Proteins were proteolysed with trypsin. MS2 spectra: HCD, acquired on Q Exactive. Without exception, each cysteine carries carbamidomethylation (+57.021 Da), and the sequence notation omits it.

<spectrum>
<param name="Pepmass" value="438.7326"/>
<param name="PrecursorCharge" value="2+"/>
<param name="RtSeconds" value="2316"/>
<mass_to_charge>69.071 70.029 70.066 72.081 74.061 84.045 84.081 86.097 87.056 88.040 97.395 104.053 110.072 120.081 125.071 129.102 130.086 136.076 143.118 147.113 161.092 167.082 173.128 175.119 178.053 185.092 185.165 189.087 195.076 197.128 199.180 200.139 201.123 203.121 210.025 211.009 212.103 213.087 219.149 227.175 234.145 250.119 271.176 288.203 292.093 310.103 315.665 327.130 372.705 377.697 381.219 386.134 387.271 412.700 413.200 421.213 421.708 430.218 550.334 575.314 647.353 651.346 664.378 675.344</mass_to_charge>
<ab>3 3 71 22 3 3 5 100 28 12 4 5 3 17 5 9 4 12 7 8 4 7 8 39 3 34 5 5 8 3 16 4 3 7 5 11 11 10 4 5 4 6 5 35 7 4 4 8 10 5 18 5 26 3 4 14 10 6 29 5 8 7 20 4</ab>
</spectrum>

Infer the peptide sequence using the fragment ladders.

For the precursor at m/z 438.7326 in charge state 2+, the neutral mass is 875.451 Da.

y ions: C-terminus first, starting mass water plus a proton (19.018):
y1 175.119: +156.101 = R
y2 288.203: +113.084 = L/I
y3 387.271: +99.068 = V
y4 550.334: +163.063 = Y
y5 664.378: +114.044 = N
From the last y ion to the intact peptide (MH+): 212.08 = perhaps D + P (order unknown)

b series read N-terminus first; origin at a proton (1.007):
b2 213.087: +212.080 = perhaps D + P (order unknown)
b3 327.130: +114.043 = N

These steps get as far as [gap 212.080]NYVLR, leaving the gaps open. Each L may be isoleucine.

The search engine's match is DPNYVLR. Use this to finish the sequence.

DP accounts for the 212.080 gap (calc. 212.080).
Peptide mass: 875.450 Da (calculated).

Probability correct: 99%
Marked peaks: imm(P) 70.066 | imm(V) 72.081 | imm(L/I) 86.097 | imm(N) 87.056 | a_1 88.040 | imm(Y) 136.076 | y_1 175.119 | a_2 185.092 | b_2-H2O 195.076 | PN internal 212.103 | b_2 213.087 | y_2-NH3 271.176 | y_2 288.203 | b_3-NH3 310.103 | b_3 327.130 | y_6-NH3²⁺ 372.705 | y_6²⁺ 381.219 | y_3 387.271 | parent-NH3²⁺ 430.218 | y_4 550.334 | y_5-NH3 647.353 | y_5 664.378